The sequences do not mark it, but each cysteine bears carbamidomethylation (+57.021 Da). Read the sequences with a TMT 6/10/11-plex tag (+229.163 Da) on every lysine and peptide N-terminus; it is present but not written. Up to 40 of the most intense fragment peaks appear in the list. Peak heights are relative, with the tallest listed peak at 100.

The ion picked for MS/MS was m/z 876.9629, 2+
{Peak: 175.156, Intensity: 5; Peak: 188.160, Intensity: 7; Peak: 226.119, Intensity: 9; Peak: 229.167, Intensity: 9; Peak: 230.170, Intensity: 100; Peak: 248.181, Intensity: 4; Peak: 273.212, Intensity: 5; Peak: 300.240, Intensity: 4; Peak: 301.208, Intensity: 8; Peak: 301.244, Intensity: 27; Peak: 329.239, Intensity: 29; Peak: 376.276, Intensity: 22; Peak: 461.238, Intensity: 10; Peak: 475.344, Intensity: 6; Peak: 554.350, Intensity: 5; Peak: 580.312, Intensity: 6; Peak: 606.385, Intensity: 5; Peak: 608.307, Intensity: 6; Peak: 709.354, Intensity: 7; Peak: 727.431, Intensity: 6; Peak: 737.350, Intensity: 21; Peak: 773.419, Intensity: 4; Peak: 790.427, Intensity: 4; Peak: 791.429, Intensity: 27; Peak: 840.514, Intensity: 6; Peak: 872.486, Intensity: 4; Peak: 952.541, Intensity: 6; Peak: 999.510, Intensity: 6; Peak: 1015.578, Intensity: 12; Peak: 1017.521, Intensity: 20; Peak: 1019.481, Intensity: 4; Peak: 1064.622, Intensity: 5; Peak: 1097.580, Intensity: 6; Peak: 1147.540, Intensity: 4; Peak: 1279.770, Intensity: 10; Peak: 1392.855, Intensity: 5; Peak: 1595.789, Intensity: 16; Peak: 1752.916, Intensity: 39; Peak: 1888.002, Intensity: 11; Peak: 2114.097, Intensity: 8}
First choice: ACFEPANQMVK
How sure: 99%
Calculated mass: 1751.9104 Da | Mass error: +0.5 ppm | Bond coverage: 8 of 10 | Measured neutral mass: 1751.911 Da | Specificity: one end was not made by the enzyme | Order taken from the database: P5-N7
Interpreted peaks:
230.170	tag ion
1752.916	prec
376.276	y1
737.350	b4
461.238	b2
301.208	b1
709.354	a4
475.344	y2
608.307	b3
580.312	a3
606.385	y3
273.212	a1
1147.540	b8
1019.481	b7

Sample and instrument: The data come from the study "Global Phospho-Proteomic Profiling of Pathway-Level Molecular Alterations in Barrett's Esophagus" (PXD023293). Material from Homo sapiens was analysed. Recorded for this sample: material: esophageal biopsy; multiplexed: Barrett's esophagus, paired adjacent normal and non-Barrett's control biopsies. Proteins were proteolysed with trypsin. Note that the instrument was Q Exactive HF-X. Multiply charged fragments may be listed at their singly charged m/z, since the data were charge-deconvoluted.